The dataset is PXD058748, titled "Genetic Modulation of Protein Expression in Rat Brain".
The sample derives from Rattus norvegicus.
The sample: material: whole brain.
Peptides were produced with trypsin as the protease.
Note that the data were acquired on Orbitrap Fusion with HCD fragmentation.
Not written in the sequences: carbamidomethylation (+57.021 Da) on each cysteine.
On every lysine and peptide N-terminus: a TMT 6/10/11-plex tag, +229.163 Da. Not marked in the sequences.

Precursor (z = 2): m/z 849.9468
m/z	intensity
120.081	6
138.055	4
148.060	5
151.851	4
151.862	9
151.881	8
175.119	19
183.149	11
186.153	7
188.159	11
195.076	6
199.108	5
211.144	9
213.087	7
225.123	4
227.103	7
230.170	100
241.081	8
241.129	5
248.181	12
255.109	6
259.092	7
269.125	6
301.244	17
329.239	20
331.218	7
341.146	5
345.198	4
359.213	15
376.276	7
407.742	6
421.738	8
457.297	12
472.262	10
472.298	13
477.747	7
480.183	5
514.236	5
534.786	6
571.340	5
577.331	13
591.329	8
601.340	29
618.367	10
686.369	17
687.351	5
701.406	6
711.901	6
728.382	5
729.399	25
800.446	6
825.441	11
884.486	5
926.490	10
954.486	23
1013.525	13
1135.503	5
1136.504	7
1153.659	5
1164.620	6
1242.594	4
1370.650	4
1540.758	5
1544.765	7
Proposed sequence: VQGGDREPLLQEE [0.99]
Mods: only the fixed ones
Elemental formula: C69[13C]4H120N19[15N]O26
Bond coverage: 10 of 12
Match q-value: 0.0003
Species: Rattus norvegicus
Observed mass: 1697.879 Da
Peak annotations: y1 148.060, cleaved tag 230.170, y2-H2O 259.092, a1 301.244, b1 329.239, b6 2+ 421.738, b2 457.297, b7-NH3 2+ 477.747, b8 2+ 534.786, b4 571.340, b9 2+ 591.329, b5 686.369, b11 2+ 711.901, y6 728.382, b6-NH3 825.441, b7-NH3 954.486, y8 1013.525, b9-NH3 1164.620, y11 1242.594, y12 1370.650